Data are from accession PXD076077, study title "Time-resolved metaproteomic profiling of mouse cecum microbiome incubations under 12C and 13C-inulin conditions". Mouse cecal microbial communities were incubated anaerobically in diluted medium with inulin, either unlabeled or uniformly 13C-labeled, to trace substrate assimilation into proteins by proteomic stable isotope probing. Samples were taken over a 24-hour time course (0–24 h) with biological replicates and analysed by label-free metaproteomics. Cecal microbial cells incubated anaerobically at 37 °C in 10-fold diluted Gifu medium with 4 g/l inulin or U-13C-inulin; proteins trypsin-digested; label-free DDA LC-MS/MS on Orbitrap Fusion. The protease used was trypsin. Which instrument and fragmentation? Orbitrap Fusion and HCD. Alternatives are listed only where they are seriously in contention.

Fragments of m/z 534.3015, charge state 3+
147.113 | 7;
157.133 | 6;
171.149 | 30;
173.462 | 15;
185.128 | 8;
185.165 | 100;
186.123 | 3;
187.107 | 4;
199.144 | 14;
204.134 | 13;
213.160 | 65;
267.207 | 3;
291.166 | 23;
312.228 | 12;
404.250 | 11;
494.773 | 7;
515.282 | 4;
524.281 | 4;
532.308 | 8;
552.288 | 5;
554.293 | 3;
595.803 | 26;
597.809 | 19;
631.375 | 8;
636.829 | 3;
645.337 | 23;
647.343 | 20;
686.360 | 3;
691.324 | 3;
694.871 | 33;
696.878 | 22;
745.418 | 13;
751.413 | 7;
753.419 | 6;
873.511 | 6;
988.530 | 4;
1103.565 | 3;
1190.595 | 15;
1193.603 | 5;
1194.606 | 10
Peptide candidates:
- VLVVSDDKNVQLSGK	99%
Modifications: none
Calculated mass: 1599.8832 Da
Precursor mass error: -0.3 ppm
Cleavages seen: 14 of 14
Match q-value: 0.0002
Order taken from the database: none
Fragment matches:
  185.165 a2
  213.160 b2
  694.871 y13^2
  171.149 internal VV-CO
  595.803 y11^2
  645.337 y12^2
  291.166 y3
  1190.595 y11
  199.144 internal VV
  745.418 y7
  204.134 y2
  312.228 b3
  404.250 y4
  532.308 y5
  631.375 y6
  494.773 y9^2
  751.413 y14^2
  147.113 y1
  873.511 y8
  552.288 y10^2
  515.282 y5-NH3
  187.107 y2-NH3
  1103.565 y10
  636.829 y12-NH3^2
  686.360 y13-NH3^2
  186.123 y2-H2O